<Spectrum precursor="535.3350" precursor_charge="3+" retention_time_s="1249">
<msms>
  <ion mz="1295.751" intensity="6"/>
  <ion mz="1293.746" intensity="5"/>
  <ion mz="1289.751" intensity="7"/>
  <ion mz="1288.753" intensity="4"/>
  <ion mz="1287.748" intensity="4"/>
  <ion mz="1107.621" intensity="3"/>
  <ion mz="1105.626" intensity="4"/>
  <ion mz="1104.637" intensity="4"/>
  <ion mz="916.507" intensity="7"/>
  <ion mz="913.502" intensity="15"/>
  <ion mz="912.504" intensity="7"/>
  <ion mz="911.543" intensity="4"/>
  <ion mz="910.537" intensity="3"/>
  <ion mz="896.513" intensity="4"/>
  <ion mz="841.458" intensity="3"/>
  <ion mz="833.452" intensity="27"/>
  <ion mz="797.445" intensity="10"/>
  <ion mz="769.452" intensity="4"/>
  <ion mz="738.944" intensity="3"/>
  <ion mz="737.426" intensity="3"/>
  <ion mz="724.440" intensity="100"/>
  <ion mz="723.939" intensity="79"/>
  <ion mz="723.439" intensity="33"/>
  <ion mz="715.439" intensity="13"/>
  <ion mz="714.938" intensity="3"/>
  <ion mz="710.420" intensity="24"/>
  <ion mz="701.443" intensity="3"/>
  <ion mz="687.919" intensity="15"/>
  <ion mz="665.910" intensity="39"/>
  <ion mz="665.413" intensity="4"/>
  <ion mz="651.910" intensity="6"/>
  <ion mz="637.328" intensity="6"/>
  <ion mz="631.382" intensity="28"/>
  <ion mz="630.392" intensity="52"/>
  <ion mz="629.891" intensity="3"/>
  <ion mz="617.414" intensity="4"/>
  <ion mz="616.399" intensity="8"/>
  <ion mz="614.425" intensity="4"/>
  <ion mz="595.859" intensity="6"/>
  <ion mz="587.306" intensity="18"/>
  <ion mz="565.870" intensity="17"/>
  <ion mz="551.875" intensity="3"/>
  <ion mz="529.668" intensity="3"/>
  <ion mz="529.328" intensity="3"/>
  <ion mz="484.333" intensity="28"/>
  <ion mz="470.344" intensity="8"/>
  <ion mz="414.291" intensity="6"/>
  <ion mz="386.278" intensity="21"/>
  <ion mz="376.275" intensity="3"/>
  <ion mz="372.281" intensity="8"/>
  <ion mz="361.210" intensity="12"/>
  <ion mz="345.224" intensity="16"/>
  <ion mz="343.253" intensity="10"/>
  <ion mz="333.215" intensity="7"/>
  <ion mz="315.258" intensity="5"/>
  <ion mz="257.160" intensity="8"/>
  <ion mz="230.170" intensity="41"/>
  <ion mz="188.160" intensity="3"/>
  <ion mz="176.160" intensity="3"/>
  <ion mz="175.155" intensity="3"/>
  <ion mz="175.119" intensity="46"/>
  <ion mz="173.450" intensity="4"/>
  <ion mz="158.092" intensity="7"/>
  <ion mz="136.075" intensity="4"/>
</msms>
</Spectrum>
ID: (+229.16)-LAK(+229.16)PVYEAVR
Estimated confidence: 0.99
Modified residues: a TMT 6/10/11-plex tag on the N-terminus and a TMT 6/10/11-plex tag on K3; Mass error: -2.0 ppm; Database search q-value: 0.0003; Neutral mass: 1602.983 Da; Residues whose order the peaks leave open: P4-V5
Annotated peaks:
175.119 y1
345.224 y3
637.328 y5
833.452 y7
595.859 y8^2
631.382 y9^2
343.253 b1
414.291 b2
386.278 b3^2
484.333 b5^2
565.870 b6^2
630.392 b7^2
665.910 b8^2
715.439 b9^2
158.092 y1-17
257.160 y2-17
315.258 a1
529.328 p-18^3
136.075 Imm-Y
230.170 cleaved tag
529.668 p-18^3+i
Probable second peptide in the scan: (+229.16)-MPEPIVR, charge 2, m/z 535.81; its peaks: b3 587.306, y6 710.420, b5 797.445, b6 896.513

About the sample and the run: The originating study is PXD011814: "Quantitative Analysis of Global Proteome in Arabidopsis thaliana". The sample was sourced from Arabidopsis thaliana. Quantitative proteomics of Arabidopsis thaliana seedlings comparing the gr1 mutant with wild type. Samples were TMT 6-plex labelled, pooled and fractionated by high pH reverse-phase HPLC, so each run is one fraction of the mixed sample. Conditions of this sample: material: seedling. Proteins were cut into peptides with trypsin. Fragmentation was carried out by HCD, with Q Exactive as the instrument.